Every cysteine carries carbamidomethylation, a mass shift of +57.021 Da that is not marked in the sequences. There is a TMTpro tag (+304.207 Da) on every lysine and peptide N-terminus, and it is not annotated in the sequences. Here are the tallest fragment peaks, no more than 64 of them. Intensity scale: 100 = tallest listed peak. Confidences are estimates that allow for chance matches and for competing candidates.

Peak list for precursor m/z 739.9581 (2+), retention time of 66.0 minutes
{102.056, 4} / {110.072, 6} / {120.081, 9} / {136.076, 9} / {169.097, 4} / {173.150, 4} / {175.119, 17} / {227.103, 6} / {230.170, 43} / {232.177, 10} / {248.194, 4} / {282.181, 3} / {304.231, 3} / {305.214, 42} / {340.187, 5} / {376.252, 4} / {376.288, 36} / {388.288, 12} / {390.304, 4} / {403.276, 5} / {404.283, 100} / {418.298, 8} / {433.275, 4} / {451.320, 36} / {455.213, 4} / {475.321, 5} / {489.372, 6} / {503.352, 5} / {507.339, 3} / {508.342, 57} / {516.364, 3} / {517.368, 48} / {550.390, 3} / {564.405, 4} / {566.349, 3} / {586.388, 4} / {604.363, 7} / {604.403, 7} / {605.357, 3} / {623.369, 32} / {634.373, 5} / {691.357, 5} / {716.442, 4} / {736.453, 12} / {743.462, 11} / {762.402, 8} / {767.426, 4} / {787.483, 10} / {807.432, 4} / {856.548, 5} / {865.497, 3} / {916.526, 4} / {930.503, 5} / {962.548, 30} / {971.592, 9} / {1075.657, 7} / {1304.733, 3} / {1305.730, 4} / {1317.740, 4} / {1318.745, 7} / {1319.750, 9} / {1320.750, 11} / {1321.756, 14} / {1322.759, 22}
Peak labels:
451.320	y1 +K
508.342	y2 +G
623.369	y3 +N[Deamidated]
736.453	y4 +L
865.497	y5 +E
962.548	y6 +P
404.283	b1 +V
517.368	b2 +L
743.462	b4 +PE
856.548	b5 +L
605.357	y3-H2O
376.288	a1
489.372	a2
227.103	internal PE
340.187	internal LPE
455.213	internal PELN[Deamidated]
102.056	immonium E
305.214	cleaved tag
Call: VLPELN[Deamidated]GK
Chance of being right: 0.99
Other candidates: n/a
PTMs: deamidation on N6
Elemental formula: C55[13C]14H117N11[15N]4O19
Monoisotopic mass: 1477.9001 Da
Precursor error: +1.0 ppm
Matched intensity: 57%
Cleavages seen: 7 of 7
Order not fixed by the main ion series: none

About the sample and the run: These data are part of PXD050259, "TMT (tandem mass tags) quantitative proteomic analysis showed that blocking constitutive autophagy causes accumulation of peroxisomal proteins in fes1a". organism=Arabidopsis thaliana. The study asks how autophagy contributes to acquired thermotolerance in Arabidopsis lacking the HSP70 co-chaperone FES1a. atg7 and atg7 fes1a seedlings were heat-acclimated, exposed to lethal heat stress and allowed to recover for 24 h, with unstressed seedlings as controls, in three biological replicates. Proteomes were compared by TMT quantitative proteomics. Sample details: material: seedlings; medium: MS solid medium. Proteins were cut into peptides with trypsin. The instrument in this experiment was Q Exactive HF; ions were fragmented by HCD.